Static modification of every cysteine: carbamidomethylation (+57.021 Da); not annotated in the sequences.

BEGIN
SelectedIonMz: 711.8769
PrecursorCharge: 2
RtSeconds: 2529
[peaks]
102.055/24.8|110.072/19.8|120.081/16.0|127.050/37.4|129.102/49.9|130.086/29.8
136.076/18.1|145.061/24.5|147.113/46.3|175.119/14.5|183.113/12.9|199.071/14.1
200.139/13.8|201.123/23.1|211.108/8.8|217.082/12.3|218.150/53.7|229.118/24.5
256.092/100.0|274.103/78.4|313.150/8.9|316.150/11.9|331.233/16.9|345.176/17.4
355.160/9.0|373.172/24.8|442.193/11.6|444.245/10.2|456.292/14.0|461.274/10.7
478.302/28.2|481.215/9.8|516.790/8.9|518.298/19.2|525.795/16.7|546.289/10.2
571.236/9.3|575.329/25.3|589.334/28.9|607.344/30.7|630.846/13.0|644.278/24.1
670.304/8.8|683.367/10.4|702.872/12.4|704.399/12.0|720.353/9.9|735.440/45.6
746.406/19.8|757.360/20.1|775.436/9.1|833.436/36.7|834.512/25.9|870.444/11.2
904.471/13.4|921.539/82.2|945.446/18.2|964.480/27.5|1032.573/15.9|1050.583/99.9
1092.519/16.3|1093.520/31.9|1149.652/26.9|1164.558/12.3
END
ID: GSEVESVKEFLAK - 99%
Modifications: none
Elemental formula: C63H103N15O22
Calculated monoisotopic mass: 1421.7402 Da
Bond coverage: 12 of 12
Source protein: cAMP-dependent protein kinase catalytic subunit beta (PRKACB, P22694)
Observed mass: 1421.739 Da
Residues whose order the peaks leave open: none
Identified fragments: [(102.06, "immonium E"), (120.08, "immonium F"), (127.05, "b2-H2O"), (129.10, "y1-H2O"), (130.09, "y1-NH3"), (145.06, "b2"), (147.11, "y1"), (199.07, "SE-H2O internal"), (200.14, "y2-H2O"), (201.12, "y2-NH3"), (211.11, "EV-H2O internal"), (217.08, "SE internal"), (218.15, "y2"), (229.12, "EV internal"), (256.09, "b3-H2O"), (274.10, "b3"), (316.15, "SEV internal"), (331.23, "y3"), (345.18, "a4"), (355.16, "b4-H2O"), (373.17, "b4"), (444.25, "ESVK internal"), (461.27, "y8++"), (478.30, "y4"), (516.79, "y9-H2O++"), (518.30, "KEFL internal"), (525.80, "y9++"), (571.24, "b6-H2O"), (575.33, "y10++"), (589.33, "y5-H2O"), (607.34, "y5"), (630.85, "y11-H2O++"), (670.30, "b7-H2O"), (683.37, "y12++"), (702.87, "parent-H2O++"), (735.44, "y6"), (834.51, "y7"), (921.54, "y8"), (945.45, "b9"), (1032.57, "y9-H2O"), (1050.58, "y9"), (1092.52, "b10"), (1149.65, "y10")]
Looks chimeric with: TGTAEMSSILEER, 2+, precursor 712.34. Ions: y1 175.12, y4 546.29, y6 746.41, y7 833.44, y8 964.48, y9 1093.52, y10 1164.56

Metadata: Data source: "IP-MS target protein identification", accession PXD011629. Sample conditions: material: SDS-PAGE gel band of immunoprecipitate; treatment: immunoprecipitation with monoclonal antibody; extract: antibody pull-down, in-gel digest. Protease for the digest: trypsin. Fragment ions were generated by HCD.